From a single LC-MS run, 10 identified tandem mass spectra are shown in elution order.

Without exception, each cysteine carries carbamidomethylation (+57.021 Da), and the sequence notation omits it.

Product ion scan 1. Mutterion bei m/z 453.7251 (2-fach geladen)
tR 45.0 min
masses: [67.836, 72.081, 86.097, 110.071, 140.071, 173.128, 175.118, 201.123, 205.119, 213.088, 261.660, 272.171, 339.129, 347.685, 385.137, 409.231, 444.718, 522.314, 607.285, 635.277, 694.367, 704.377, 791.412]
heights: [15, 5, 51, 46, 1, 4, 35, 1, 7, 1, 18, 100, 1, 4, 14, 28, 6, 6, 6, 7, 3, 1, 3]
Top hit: [-17.0265]-QTGDLHPR (confidence 0.99)
Modified residues: cyclisation to pyroglutamate on the N-terminus; Matched intensity: 89%
Assignments:
ion	m/z
imm L/I	86.097
imm H	110.071
y1	175.118
b2	213.088
y4^2	261.660
y2	272.171
y6^2	347.685
b4	385.137
y3	409.231
parent-18^2	444.718
y4	522.314
a6	607.285
b6	635.277
y6	694.367

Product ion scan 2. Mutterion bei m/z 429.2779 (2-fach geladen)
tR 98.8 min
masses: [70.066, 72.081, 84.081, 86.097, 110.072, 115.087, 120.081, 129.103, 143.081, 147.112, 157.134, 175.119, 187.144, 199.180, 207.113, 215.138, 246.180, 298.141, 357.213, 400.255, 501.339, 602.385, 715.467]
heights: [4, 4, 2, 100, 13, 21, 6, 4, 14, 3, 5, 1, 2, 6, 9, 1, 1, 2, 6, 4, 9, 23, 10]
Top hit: AAITAALVK (confidence 0.99)
Modified residues: none; Matched intensity: 80%
Assignments:
ion	m/z
imm V	72.081
imm K-17	84.081
imm L/I	86.097
a2	115.087
y1-18	129.103
b2	143.081
y1	147.112
int. IT-28	187.144
int. IT	215.138
y2	246.180
b4	357.213
y5	501.339
y6	602.385
y7	715.467

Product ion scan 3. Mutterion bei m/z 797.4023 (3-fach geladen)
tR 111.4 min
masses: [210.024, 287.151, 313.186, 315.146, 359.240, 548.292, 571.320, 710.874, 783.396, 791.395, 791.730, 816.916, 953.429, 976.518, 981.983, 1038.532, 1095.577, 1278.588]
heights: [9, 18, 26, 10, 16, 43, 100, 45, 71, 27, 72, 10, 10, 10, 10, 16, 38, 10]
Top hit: QWLSDKPDPVEPSKPDPDIAR (confidence 0.90)
Modified residues: none; Matched intensity: 96%
Assignments:
ion	m/z
a2	287.151
int. PSK	313.186
b2	315.146
y3	359.240
y10^2	548.292
y5	571.320
y13^2	710.874
y7	783.396
parent-18^3	791.395
parent-17^3	791.730
y15^2	816.916
b8-17	953.429
y18^2	981.983
y19^2	1038.532
y10	1095.577
b11-17	1278.588

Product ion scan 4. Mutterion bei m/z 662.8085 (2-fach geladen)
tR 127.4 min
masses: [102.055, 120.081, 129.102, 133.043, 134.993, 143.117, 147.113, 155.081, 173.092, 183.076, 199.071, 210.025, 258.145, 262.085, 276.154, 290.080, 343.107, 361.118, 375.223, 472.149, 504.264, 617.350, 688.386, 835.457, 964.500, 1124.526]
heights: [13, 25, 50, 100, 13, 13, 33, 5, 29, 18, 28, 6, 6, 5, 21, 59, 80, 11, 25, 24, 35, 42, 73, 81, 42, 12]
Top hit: EACEFALEVEK (confidence 0.99)
Modified residues: only the fixed ones; Matched intensity: 92%
Assignments:
ion	m/z
a1	102.055
imm F	120.081
y1-18	129.102
imm C(cam)	133.043
y1	147.113
a2	173.092
b2-18	183.076
y2-18	258.145
int. CE-28	262.085
y2	276.154
int. CE	290.080
b3-18	343.107
b3	361.118
y3	375.223
b4-18	472.149
y4	504.264
y5	617.350
y6	688.386
y7	835.457
y8	964.500
y9	1124.526

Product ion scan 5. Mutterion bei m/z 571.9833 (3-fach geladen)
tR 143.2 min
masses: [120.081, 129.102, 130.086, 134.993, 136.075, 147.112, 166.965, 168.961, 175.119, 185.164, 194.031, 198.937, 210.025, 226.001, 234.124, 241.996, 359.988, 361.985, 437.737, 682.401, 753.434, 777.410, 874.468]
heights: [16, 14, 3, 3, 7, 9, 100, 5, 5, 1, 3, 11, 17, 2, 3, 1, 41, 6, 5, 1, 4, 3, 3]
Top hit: FRIPPAASPTMVEAVK (confidence 0.90)
Modified residues: none; Matched intensity: 22%
Assignments:
ion	m/z
imm F	120.081
y1-18	129.102
y1-17	130.086
y1	147.112
y8^2	437.737
b6	682.401
b7	753.434
y7	777.410
y8	874.468

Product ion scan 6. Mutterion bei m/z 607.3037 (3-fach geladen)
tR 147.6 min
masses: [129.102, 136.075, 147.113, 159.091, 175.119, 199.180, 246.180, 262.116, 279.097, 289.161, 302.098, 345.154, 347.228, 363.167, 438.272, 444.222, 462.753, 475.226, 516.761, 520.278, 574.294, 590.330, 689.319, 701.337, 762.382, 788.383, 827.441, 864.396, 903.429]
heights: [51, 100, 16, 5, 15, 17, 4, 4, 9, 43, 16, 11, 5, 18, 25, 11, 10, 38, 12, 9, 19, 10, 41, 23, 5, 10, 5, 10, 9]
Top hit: YDKLHLFDVDVADNR (confidence 0.99)
Modified residues: none; Matched intensity: 56%
Assignments:
ion	m/z
imm Y	136.075
y1	175.119
b2	279.097
y2	289.161
y4	475.226
b8^2	516.761
b4	520.278
y5	574.294
y6	689.319
y7	788.383
y8	903.429

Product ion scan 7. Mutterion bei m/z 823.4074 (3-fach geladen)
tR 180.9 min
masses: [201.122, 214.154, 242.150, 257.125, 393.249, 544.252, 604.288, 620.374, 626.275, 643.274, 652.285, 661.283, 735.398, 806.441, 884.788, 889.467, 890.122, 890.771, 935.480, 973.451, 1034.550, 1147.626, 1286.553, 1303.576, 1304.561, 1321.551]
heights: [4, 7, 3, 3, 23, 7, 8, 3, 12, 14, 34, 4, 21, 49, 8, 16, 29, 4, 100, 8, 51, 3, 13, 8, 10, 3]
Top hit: QLGWHPAAEDESLVEADQVFVK (confidence 0.90)
Modified residues: none; Matched intensity: 77%
Assignments:
ion	m/z
int. SL	201.122
a2	214.154
b2	242.150
y3	393.249
b10-18^2	544.252
b5-18	604.288
y5	620.374
b12-18^2	652.285
b12^2	661.283
y6	735.398
y7	806.441
y8	935.480
b9-17	973.451
y9	1034.550
y10	1147.626
b12-18	1303.576
b12-17	1304.561

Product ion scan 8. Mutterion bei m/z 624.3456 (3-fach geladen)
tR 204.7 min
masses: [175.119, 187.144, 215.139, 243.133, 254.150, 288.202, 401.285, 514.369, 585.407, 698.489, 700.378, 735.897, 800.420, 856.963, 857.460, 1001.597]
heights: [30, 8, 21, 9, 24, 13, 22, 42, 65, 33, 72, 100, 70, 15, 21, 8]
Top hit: ITGLNGQGESSELALLLR (confidence 0.90)
Modified residues: none; Matched intensity: 50%
Assignments:
ion	m/z
y1	175.119
a2	187.144
b2	215.139
int. EL	243.133
b3-18	254.150
y2	288.202
y3	401.285
y4	514.369
y5	585.407
y6	698.489
y9	1001.597

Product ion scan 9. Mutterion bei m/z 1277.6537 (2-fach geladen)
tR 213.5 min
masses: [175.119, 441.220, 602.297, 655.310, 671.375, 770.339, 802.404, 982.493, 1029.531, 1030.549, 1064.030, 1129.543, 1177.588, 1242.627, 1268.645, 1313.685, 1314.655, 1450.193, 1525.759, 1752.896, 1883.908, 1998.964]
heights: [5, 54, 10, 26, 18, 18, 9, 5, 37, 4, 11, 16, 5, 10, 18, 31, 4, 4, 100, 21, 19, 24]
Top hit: SLGGIKDMGGLPDALFVIDVDHER (confidence 0.99)
Modified residues: none; Matched intensity: 95%
Assignments:
ion	m/z
y1	175.119
y3	441.220
y5	655.310
b7	671.375
y6	770.339
b8	802.404
y8	982.493
b11	1029.531
y19^2	1064.030
y9	1129.543
y22^2	1177.588
y10	1242.627
parent-18^2	1268.645
y11	1313.685
y13	1525.759
y16	1752.896
y17	1883.908
y18	1998.964

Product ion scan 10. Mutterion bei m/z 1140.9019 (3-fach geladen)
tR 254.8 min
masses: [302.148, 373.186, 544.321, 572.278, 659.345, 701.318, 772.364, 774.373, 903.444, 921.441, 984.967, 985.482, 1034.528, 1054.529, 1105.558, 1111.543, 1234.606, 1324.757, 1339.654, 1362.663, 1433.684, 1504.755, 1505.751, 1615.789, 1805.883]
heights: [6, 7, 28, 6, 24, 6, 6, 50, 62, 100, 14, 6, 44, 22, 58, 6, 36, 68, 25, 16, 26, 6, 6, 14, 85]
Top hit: WLAQQAENLGVEIYPGFAAQEALFDDNGVVR (confidence 0.99)
Modified residues: none; Matched intensity: 88%
Assignments:
ion	m/z
int. PGF	302.148
int. PGFA	373.186
y5	544.321
int. PGFAAQ	572.278
y6	659.345
y7	774.373
y17^2	903.444
y8	921.441
y18^2	984.967
y9	1034.528
b9	1054.529
y10	1105.558
b10	1111.543
y11	1234.606
b12	1339.654
y12	1362.663
y13	1433.684
y14	1504.755
y14 13C	1505.751
b14	1615.789
y17	1805.883

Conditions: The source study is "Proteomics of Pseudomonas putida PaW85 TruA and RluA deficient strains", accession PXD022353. Sampled organism(s): Pseudomonas putida KT2440. Enzymatic digestion was performed using trypsin. Data acquired on LTQ Orbitrap XL.